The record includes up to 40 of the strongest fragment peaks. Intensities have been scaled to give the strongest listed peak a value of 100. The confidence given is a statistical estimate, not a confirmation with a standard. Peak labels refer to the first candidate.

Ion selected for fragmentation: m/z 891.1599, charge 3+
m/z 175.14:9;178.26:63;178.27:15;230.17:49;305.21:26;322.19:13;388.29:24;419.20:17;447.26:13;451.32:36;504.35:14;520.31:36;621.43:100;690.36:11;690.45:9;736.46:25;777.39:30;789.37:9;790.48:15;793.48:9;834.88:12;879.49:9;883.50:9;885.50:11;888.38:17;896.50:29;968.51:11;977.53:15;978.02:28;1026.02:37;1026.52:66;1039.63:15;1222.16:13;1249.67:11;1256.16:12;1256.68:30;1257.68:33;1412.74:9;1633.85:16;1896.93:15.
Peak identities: 305.21 intact tag; 419.20 internal DFR; 451.32 y1; 504.35 b2; 520.31 y6(2+); 621.43 y3; 736.46 y4; 790.48 b5; 968.51 b14(2+); 1026.02 b15(2+); 1026.52 b15(2+) isotope; 1039.63 y6; 1412.74 y9
First choice: K[+304.2071]AGTQIENIEEDFRDGLK[+304.2071] [60%]; [+304.2071]-KAGTQIENIEEDFRDGLK[+304.2071] [30%]
The fragments leave the site open.
Protein: Alpha-actinin-1 (Actn1, Q7TPR4)
Organism: Mus musculus
Neutral mass: 2670.458 Da

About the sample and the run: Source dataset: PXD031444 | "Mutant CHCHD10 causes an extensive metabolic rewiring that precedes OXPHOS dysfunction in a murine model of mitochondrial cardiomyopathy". The sample material stems from Mus musculus. The proteins had been digested by trypsin. Recorded with HCD fragmentation (instrument: Orbitrap Fusion Lumos).